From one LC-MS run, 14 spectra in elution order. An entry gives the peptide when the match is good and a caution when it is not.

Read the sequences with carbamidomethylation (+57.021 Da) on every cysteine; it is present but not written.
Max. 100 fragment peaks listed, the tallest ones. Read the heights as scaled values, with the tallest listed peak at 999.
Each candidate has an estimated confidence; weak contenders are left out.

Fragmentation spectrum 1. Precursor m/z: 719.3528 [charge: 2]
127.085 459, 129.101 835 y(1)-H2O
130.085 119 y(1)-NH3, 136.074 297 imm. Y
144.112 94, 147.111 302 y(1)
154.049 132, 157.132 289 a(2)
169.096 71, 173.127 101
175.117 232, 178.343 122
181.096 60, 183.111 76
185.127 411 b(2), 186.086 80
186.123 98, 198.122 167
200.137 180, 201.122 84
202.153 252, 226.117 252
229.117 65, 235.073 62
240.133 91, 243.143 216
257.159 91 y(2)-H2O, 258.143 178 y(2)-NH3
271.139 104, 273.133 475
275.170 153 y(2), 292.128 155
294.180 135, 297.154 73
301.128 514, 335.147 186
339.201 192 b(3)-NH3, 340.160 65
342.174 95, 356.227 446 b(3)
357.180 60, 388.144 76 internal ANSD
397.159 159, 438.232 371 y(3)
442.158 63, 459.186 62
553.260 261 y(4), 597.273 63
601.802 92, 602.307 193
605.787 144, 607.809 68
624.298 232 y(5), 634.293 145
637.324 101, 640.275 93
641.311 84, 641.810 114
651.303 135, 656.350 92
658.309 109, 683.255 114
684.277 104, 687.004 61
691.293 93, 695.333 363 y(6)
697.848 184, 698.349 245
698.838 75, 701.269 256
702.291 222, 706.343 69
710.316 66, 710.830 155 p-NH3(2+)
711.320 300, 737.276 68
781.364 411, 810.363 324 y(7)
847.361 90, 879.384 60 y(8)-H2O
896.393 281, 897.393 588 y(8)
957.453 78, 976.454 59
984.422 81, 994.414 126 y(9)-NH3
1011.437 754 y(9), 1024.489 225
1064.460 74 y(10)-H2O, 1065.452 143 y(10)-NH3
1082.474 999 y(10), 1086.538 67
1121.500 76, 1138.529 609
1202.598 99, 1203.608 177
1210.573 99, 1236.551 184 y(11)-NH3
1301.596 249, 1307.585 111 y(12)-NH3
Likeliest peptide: IAK(carb)ANSDAADYQK (prob. 85%) / (carb)-IAKANSDAADYQK (prob. 5%)
The site of the modification is ambiguous.

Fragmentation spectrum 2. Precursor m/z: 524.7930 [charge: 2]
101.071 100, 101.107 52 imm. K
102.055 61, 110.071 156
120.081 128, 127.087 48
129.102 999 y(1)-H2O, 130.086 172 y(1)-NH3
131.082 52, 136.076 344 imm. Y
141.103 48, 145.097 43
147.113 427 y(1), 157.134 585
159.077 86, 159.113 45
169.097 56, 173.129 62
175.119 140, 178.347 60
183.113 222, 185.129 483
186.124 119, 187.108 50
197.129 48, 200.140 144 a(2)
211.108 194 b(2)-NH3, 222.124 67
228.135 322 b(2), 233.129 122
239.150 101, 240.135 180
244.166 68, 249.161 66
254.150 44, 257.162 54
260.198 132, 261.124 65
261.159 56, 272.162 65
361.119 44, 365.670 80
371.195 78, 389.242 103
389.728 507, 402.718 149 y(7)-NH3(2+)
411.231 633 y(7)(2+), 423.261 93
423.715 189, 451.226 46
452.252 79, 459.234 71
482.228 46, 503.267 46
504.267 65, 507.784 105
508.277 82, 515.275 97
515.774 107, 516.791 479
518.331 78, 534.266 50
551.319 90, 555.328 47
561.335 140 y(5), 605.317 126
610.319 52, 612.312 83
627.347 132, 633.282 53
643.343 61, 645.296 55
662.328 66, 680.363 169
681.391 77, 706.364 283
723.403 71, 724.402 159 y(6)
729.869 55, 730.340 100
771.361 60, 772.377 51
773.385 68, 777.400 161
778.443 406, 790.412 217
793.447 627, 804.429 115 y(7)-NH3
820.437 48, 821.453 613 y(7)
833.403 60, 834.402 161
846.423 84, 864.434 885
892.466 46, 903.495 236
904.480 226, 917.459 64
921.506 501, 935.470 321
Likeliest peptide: LNPYAK(carb)TAK (prob. 90%)

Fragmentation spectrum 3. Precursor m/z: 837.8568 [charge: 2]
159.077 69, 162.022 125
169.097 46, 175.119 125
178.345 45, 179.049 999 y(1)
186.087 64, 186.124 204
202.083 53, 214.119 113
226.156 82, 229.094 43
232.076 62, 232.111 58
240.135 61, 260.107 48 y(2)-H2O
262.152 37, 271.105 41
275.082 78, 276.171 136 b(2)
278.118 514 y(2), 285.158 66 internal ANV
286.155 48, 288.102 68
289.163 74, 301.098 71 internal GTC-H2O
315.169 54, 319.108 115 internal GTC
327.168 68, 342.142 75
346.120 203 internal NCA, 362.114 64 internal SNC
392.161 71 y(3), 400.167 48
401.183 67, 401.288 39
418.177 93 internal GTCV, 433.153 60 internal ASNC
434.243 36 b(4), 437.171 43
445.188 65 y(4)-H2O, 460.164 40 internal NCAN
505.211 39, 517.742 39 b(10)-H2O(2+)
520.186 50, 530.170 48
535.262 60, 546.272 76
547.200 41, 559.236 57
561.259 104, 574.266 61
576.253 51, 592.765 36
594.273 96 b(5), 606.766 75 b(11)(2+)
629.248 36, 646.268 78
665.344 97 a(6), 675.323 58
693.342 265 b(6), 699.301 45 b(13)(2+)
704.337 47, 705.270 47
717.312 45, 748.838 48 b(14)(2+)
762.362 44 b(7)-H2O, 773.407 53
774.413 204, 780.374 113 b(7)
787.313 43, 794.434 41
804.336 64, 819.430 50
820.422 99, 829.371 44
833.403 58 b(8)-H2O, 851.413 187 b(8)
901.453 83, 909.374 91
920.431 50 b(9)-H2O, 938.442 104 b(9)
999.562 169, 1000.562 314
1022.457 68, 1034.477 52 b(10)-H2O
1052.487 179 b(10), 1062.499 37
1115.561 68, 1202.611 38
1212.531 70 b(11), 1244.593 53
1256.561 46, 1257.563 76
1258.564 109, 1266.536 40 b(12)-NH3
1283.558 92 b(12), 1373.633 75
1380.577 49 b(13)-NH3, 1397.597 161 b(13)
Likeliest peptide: FKGTCVSASNCANVC (prob. 99%)

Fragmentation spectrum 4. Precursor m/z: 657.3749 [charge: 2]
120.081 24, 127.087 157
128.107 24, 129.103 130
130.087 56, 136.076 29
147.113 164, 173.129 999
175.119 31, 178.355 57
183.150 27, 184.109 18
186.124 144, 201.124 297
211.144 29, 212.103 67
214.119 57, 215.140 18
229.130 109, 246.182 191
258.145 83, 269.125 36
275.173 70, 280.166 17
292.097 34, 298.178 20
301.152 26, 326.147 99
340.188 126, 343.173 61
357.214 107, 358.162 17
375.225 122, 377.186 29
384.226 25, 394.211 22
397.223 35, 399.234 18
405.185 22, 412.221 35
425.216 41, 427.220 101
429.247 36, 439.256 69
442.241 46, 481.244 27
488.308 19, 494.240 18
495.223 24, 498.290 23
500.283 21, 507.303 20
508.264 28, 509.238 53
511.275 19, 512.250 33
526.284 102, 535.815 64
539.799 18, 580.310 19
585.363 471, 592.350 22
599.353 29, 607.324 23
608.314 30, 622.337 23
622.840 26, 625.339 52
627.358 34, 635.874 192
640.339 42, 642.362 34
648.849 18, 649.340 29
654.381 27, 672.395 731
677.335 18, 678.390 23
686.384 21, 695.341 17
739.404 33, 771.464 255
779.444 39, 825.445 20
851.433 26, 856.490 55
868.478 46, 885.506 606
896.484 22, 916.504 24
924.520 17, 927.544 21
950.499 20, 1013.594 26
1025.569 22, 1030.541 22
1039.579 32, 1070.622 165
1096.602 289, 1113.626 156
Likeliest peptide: unidentified

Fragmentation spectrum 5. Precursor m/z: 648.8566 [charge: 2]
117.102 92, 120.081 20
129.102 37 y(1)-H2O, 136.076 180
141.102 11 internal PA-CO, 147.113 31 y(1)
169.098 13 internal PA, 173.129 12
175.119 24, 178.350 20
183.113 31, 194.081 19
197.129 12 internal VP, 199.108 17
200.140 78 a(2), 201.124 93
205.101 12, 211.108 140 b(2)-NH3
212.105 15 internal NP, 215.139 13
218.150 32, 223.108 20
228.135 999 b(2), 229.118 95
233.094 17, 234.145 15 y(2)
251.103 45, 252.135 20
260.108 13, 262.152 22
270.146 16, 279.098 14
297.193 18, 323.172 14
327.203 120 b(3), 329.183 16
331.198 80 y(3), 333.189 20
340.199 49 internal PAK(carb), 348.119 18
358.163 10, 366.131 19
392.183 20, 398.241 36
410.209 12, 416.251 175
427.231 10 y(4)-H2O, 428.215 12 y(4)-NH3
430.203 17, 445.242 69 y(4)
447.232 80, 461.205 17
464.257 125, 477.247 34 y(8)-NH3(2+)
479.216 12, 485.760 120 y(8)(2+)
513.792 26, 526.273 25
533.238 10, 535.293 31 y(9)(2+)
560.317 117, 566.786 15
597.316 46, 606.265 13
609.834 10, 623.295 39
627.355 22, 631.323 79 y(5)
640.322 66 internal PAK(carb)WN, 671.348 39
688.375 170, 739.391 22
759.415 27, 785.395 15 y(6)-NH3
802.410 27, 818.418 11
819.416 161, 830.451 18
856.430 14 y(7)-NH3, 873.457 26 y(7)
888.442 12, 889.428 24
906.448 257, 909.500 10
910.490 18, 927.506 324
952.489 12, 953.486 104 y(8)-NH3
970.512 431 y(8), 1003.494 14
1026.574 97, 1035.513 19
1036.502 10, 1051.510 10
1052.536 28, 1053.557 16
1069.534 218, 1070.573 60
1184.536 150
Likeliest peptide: VQVPAK(carb)WNPSK (prob. 90%)

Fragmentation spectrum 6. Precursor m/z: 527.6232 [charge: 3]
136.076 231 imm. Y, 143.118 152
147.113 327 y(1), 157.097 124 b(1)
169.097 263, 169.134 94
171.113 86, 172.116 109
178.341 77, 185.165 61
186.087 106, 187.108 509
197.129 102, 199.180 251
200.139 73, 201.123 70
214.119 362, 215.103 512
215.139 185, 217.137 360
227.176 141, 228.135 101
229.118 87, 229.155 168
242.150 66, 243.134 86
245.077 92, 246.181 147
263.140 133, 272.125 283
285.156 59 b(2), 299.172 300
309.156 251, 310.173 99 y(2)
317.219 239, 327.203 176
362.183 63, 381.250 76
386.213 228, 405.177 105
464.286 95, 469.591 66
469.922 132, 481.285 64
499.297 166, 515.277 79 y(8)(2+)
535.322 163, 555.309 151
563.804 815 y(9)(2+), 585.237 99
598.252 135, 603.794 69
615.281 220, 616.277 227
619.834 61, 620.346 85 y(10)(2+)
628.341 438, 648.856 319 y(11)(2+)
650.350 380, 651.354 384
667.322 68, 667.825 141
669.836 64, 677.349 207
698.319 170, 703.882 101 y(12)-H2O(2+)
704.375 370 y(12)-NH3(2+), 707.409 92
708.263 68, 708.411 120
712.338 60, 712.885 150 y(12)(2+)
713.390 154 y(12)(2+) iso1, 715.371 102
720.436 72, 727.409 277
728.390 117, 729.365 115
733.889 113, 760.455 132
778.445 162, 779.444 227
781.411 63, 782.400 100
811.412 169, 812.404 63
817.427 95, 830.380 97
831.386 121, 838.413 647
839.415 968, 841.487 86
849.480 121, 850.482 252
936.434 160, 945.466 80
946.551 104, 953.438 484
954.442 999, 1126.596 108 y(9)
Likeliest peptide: (carb)-IQGIPHLRPSEYK (prob. 90%)

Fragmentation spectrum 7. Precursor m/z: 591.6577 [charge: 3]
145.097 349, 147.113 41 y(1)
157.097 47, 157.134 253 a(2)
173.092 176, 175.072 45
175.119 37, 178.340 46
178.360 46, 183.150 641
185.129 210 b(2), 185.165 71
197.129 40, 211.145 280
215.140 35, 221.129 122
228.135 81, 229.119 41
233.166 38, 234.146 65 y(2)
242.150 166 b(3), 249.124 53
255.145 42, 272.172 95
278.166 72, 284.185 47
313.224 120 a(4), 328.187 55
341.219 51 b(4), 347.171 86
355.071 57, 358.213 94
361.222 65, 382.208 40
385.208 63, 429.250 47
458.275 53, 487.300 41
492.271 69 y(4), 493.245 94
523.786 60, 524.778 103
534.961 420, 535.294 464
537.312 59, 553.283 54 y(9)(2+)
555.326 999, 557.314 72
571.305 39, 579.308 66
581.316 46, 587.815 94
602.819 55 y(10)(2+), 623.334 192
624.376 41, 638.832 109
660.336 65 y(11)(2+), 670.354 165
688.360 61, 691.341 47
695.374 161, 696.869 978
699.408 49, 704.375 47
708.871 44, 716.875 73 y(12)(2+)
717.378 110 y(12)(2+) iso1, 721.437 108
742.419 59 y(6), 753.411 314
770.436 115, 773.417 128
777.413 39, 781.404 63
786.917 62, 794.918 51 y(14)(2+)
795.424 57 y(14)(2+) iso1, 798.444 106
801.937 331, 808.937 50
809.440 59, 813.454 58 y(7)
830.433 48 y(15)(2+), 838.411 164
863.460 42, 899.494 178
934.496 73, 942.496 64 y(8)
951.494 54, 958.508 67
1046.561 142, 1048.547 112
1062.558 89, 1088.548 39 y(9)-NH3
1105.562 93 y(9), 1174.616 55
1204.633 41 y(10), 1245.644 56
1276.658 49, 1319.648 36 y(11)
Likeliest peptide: LAGVLDVYEAHLSK(carb)SK (prob. 40%) / another sequence or form (prob. 60%)

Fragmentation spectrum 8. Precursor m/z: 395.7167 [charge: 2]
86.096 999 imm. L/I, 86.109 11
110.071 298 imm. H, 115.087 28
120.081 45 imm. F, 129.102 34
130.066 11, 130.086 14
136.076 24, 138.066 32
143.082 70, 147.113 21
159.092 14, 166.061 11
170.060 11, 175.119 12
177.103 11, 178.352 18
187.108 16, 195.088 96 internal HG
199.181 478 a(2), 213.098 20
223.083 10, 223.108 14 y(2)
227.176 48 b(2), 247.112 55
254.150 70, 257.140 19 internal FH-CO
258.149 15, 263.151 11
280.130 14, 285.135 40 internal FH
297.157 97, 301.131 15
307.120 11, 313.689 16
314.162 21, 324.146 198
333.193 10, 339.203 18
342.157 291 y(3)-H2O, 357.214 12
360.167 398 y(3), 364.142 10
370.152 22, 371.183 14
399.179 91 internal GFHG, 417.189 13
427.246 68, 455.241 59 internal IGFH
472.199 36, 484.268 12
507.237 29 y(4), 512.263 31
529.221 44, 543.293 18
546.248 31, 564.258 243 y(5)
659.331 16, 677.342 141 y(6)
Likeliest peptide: IIGFHGF (prob. 98%)

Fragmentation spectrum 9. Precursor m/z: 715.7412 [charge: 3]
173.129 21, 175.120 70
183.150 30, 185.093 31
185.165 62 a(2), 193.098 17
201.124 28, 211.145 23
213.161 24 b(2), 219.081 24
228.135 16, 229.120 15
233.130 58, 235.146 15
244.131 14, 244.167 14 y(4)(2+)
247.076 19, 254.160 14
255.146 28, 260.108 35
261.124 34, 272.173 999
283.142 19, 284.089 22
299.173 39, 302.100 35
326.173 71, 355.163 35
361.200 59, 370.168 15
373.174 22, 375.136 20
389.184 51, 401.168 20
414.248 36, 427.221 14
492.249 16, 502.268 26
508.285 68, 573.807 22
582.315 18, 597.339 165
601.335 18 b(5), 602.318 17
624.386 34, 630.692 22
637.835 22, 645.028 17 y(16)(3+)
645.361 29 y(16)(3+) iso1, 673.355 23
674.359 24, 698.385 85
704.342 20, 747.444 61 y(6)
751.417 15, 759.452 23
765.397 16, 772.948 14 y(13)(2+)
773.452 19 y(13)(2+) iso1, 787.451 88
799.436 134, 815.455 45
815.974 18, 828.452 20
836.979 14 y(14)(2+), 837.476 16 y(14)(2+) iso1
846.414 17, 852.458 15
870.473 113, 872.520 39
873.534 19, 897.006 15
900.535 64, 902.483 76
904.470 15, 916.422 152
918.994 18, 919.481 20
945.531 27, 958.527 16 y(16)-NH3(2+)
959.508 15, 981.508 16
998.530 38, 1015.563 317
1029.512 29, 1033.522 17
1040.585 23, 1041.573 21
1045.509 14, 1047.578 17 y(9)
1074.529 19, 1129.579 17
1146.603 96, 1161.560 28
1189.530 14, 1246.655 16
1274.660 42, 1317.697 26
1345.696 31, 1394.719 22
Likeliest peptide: LVPYQIVNK(carb)DGKPYIQVK (prob. 15%) / (carb)-LVPYQIVNKDGKPYIQVK (prob. 10%) / LVPYQIVNKDGK(carb)PYIQVK (prob. 5%) / LVPYQIVNKDGKPYIQVK(carb) (prob. 5%) / another sequence or form (prob. 65%)
The site of the modification is ambiguous.

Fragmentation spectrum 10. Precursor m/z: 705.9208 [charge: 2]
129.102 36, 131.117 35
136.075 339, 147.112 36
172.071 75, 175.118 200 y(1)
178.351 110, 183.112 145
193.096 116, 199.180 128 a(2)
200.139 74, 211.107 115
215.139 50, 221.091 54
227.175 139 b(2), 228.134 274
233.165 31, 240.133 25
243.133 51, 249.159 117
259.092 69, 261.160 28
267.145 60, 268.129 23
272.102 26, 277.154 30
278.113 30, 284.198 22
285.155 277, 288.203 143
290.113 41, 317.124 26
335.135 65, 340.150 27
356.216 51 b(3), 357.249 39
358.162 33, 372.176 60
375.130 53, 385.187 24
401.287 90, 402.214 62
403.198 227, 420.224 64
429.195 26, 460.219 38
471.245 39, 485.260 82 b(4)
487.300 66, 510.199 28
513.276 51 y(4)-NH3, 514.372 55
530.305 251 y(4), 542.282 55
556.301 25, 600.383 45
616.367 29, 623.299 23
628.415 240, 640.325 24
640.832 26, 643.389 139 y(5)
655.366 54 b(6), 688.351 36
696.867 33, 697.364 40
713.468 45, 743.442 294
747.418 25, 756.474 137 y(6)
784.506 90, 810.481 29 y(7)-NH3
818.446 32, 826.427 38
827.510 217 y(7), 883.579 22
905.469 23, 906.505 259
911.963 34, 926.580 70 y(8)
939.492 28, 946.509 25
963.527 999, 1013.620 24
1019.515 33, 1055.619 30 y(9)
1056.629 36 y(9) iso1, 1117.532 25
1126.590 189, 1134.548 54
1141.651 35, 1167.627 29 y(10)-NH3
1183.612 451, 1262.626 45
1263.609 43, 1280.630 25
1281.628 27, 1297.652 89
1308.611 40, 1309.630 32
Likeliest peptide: ILEEVAIIPSK(carb)R (prob. 90%)

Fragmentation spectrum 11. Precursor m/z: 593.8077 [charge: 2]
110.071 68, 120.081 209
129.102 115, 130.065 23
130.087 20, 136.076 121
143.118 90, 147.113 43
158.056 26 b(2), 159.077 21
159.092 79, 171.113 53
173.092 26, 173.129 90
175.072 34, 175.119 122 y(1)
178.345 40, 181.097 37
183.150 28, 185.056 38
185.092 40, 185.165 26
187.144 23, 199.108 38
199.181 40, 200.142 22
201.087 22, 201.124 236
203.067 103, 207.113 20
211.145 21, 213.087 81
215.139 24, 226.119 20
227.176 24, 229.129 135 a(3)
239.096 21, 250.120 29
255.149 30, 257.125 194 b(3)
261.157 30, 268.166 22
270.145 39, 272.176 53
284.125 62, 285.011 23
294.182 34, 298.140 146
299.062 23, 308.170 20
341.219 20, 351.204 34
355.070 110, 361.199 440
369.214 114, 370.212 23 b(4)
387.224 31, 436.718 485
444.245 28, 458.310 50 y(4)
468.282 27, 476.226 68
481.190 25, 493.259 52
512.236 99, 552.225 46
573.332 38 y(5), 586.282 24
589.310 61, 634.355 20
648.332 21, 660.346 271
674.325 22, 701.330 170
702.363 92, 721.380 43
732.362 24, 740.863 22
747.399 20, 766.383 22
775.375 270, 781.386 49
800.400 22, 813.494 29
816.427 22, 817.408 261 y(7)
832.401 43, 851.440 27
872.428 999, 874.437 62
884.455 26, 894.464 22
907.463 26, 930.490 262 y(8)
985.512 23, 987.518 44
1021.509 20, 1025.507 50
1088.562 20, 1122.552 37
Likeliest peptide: (carb)-GGVIDEDALVR (prob. 35%) / another sequence or form (prob. 65%)

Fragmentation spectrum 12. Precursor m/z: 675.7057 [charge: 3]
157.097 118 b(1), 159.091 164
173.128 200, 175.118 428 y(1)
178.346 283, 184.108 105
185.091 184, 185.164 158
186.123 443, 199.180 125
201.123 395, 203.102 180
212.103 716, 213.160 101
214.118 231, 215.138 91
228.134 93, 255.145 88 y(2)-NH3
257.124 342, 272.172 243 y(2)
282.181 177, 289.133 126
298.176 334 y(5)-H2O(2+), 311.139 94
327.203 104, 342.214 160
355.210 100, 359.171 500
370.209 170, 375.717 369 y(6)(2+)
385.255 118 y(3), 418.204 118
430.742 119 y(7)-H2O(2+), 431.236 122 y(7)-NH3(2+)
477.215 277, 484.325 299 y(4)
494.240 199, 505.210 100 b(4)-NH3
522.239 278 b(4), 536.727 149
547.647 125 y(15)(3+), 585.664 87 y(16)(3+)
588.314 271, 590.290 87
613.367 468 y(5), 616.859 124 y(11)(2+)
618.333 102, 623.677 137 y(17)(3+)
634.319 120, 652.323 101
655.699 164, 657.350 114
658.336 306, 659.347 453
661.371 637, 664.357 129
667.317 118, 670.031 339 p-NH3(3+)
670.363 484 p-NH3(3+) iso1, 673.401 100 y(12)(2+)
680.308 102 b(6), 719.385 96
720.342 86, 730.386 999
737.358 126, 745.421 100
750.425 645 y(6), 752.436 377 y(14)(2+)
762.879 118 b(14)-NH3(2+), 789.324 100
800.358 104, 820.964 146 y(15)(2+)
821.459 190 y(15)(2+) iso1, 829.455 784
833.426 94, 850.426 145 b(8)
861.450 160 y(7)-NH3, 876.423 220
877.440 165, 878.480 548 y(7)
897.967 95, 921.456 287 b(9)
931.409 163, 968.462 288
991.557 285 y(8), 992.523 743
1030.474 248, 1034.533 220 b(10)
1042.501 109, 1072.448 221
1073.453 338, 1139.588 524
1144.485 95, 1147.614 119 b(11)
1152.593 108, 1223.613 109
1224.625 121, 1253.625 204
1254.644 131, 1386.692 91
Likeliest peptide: (carb)-LNNHGTLGALLQHEVLPR (prob. 70%) / another sequence or form (prob. 30%)

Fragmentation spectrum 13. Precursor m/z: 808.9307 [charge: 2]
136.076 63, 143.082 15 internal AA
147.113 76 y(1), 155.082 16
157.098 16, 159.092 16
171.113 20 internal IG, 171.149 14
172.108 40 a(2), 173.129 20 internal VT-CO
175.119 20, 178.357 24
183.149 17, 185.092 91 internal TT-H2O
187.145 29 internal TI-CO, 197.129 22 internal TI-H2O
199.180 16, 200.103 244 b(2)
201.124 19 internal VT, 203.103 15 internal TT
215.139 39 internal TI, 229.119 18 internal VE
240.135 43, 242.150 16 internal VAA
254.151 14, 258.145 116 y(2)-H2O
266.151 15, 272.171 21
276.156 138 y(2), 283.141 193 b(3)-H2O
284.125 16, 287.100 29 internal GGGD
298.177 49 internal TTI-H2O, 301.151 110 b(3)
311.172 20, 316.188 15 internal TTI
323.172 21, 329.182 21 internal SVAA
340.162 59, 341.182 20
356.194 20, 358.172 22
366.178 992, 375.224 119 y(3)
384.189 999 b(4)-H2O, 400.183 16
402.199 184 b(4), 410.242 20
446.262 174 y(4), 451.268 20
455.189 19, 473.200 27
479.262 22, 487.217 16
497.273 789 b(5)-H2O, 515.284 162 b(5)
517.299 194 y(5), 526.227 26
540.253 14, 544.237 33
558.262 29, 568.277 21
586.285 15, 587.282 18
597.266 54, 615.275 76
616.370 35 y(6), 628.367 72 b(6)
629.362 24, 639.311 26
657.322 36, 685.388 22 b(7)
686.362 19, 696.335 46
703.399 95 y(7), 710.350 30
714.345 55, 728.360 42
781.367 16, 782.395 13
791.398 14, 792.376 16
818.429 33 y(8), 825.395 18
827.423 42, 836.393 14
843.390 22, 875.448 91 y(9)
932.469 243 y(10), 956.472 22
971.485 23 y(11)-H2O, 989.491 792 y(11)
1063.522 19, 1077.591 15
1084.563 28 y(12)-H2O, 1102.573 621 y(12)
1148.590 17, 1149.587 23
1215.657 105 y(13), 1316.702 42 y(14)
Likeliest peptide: (carb)-GVTTIIGGGDSVAAVEK (prob. 90%)

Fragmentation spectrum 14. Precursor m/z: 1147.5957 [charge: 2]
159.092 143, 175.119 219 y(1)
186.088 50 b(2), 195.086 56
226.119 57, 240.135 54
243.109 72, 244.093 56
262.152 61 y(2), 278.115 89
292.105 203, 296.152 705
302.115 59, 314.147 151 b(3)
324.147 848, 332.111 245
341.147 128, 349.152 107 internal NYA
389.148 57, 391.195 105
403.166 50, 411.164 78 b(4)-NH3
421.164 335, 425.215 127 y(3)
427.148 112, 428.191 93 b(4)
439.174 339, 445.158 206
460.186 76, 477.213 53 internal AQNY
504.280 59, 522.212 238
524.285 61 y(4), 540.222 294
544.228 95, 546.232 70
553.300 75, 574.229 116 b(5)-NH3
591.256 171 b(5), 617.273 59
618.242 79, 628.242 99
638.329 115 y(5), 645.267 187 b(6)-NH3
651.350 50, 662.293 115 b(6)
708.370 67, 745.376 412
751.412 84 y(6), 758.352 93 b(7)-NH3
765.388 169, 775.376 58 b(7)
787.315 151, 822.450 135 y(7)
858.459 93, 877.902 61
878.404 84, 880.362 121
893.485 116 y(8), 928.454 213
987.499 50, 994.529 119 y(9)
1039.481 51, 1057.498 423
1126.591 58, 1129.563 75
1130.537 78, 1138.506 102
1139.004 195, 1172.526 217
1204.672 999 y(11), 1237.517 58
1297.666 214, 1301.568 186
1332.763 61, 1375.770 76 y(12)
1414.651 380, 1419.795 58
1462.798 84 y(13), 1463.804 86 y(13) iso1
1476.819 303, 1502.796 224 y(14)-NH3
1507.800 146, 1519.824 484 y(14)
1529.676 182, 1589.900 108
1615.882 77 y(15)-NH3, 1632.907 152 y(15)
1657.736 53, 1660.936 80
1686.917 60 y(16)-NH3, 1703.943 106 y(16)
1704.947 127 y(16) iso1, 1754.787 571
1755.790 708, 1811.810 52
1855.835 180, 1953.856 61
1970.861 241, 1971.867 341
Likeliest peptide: NAQNYAIGSK(carb)PLTAALNVYSR (prob. 85%) / another sequence or form (prob. 15%)

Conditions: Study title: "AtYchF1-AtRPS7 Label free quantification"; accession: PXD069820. Organism of origin: Arabidopsis thaliana. Sample details: material: whole seedlings; time: 11 days old. The proteins had been digested by trypsin. Instrument and fragmentation method: Orbitrap Fusion Lumos, HCD.